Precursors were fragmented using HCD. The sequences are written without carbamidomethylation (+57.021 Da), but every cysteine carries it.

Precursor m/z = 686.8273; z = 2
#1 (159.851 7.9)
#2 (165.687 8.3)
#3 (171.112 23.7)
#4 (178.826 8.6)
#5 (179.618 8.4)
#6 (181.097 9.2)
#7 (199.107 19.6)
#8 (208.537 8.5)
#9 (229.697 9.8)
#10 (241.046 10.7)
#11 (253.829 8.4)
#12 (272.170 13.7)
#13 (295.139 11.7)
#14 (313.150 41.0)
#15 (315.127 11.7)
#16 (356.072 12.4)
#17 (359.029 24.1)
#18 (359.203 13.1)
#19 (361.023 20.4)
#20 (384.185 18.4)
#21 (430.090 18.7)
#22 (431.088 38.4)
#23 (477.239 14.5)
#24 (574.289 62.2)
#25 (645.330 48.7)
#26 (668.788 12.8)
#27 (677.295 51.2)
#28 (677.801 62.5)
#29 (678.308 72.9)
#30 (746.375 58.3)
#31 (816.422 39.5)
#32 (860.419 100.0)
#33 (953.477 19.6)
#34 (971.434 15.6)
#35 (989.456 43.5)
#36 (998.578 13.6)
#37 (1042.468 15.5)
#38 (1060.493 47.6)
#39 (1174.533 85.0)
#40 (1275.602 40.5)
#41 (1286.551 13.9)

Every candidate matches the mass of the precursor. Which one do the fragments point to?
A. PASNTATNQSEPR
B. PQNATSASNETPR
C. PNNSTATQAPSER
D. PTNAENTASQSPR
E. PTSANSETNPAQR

D, peptide PTNAENTASQSPR.

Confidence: near certain, 99%
Annotated peaks: 860.419 is y8 | 1174.533 is y11 | 678.308 is prec-NH3^2 | 574.289 is y5 | 746.375 is y7 | 645.330 is y6 | 1060.493 is y10 | 989.456 is y9 | 313.150 is b3 | 1275.602 is y12 | 171.112 is a2 | 199.107 is b2 | 384.185 is b4 | 971.434 is y9-H2O | 1042.468 is y10-H2O | 272.170 is y2 | 359.203 is y3 | 295.139 is b3-H2O | 315.127 is int NAE | 181.097 is b2-H2O